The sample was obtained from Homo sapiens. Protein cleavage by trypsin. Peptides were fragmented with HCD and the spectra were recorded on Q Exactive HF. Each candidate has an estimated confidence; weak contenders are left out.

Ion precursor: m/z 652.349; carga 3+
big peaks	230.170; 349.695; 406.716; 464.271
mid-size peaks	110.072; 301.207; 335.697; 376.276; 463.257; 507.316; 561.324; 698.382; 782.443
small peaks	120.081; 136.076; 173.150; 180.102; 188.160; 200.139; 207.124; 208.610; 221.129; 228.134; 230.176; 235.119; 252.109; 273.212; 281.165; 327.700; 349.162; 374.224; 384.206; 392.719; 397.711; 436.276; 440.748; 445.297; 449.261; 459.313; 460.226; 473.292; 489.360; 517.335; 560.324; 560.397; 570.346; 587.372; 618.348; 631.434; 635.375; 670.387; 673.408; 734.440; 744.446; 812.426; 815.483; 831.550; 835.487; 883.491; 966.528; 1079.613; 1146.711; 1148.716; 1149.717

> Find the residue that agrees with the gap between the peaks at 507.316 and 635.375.
The distance between the peaks is 128.059, which fits the residue mass of glutamine (Q), 128.059.

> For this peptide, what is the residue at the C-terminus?
Lysine, symbol K.

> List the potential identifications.
- [+229.1629]-AYPHNLM[+15.9949]TFQMK[+229.1629]: confident

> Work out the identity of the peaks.
* 376.276 = y1+
* 507.316 = y2+
* 635.375 = y3+
* 782.443 = y4+
* 883.491 = y5+
* 301.207 = b1+
* 464.271 = b2+
* 561.324 = b3+
* 698.382 = b4+
* 349.695 = b4++
* 812.426 = b5+
* 406.716 = b5++
* 463.257 = b6++
* 618.348 = y3-NH3+
* 966.528 = y6-CH4SO+
* 1079.613 = y7-CH4SO+
* 397.711 = b5-H2O++
* 273.212 = a1+
* 436.276 = a2+
* 670.387 = a4+
* 200.139 = int(NL-CO)
* 207.124 = int(PH-CO)
* 228.134 = int(NL)
* 235.119 = int(PH)
* 252.109 = int(HN)
* 349.162 = int(PHN)
* 110.072 = immonium H
* 120.081 = immonium F
* 136.076 = immonium Y
* 230.170 = whole tag
Probable second peptide in the scan: [+229.1629]-SGVSLAALK[+229.1629] (2+), giving b2+ 374.224, b3+ 473.292, y2+ 489.360, b4+ 560.324, y3+ 560.397, y4+ 631.434, b5+ 673.408, b6+ 744.446, b7+ 815.483, y6+ 831.550